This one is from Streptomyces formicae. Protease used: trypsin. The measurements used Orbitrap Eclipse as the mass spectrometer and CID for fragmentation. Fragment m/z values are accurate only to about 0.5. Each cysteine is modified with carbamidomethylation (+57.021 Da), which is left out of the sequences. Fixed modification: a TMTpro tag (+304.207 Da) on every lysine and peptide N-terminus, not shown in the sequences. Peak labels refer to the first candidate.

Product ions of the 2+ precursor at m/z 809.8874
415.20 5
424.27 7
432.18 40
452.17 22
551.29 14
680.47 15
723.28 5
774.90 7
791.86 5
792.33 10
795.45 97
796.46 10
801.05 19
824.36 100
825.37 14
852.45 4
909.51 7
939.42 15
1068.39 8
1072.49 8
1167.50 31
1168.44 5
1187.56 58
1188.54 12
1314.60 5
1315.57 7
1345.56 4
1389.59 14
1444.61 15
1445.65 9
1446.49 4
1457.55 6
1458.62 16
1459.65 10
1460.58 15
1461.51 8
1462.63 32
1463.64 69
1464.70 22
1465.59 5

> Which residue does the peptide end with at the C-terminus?
Arginine, R.

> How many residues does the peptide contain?
It contains 11 residues.

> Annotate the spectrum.
mz,ion
824.36,y7
795.45,b4
1187.56,b8
432.18,y3
1167.50,y10
452.17,b1
801.05,p-H2O^2
1444.61,b10
680.47,b3
939.42,y8
825.37,y7 isotope
551.29,b2
1188.54,b8 isotope
796.46,b4 isotope
1445.65,b10 isotope
1072.49,b7
1068.39,y9
1315.57,b9
424.27,a1
909.51,b6
1168.44,y10 isotope
415.20,y3-NH3
852.45,b5

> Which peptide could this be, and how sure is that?
FVEDGGYDQER, near certain, 99%